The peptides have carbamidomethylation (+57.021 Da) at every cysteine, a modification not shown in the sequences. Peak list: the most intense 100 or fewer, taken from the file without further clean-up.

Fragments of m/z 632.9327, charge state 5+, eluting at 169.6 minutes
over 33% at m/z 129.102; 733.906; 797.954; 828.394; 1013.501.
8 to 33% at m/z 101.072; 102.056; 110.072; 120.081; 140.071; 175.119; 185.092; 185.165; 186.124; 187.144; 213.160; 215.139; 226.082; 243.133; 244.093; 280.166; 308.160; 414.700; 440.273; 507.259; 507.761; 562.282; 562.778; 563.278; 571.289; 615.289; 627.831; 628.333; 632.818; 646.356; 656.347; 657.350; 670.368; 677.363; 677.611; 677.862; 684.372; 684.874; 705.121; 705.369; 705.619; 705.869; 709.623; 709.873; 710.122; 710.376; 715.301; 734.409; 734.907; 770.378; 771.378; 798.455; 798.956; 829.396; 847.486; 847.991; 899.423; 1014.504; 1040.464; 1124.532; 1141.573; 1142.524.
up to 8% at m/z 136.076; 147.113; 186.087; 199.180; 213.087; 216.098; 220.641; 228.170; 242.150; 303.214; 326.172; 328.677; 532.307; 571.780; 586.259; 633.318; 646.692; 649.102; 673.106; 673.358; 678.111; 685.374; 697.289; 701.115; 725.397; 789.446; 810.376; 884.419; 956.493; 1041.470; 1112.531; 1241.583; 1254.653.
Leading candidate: [-17.0265]-QTLENERGELANEVKVLLQGKGDSEHKR
How sure: 99%
Monoisotopic mass: 3159.6273 Da
Share of listed intensity explained: 59%
Cleavages seen: 18 of 27
Organism: Homo sapiens
Observed mass: 3159.627 Da
Stretches of unproven order: Q1-T2, E4-E9, L10-A11, N12-E13, S24-E25
Fragment ions: y1+ = 175.119 | y2+ = 303.214 | y3+ = 440.273 | y3++ = 220.641 | y5+ = 656.347 | y5++ = 328.677 | y6+ = 771.378 | y7+ = 828.394 | y7++ = 414.700 | y8+ = 956.493 | y9++ = 507.259 | y10+ = 1141.573 | y10++ = 571.289 | y11+ = 1254.653 | y11++ = 627.831 | y12++ = 684.372 | y13++ = 733.906 | y14++ = 797.954 | y14+++ = 532.307 | y15++ = 847.486 | y17+++ = 646.356 | b2+ = 213.087 | b3+ = 326.172 | b9+ = 1040.464 | y10-H2O++ = 562.282 | y10-NH3++ = 562.778 | y13-NH3++ = 725.397 | y14-NH3++ = 789.446 | b3-H2O+ = 308.160 | a2+ = 185.092 | int(VL-CO) = 185.165 | int(AN) = 186.087 | int(GK) = 186.124 | int(TL-CO) = 187.144 | int(VL) = 213.160 | int(TL) = 215.139 | int(EN-CO) = 216.098 | int(EN-H2O) = 226.082 | int(VK) = 228.170 | int(LQ) = 242.150 | int(LE) = 243.133 | int(EN) = 244.093 | imm(Q) = 101.072 | imm(E) = 102.056 | imm(H) = 110.072 | y9++ isotope = 507.761 | y10-NH3++ isotope = 563.278 | y11++ isotope = 628.333 | y17+++ isotope = 646.692 | y5+ isotope = 657.350 | y12++ isotope = 684.874 | y12++ 2nd isotope = 685.374 | y13++ isotope = 734.409 | y13++ 2nd isotope = 734.907 | y14++ isotope = 798.455 | y14++ 2nd isotope = 798.956 | y7+ isotope = 829.396 | y15++ isotope = 847.991 | b9+ isotope = 1041.470

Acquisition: The sample is from Homo sapiens. The digest was prepared with trypsin. Fragmentation was carried out by HCD.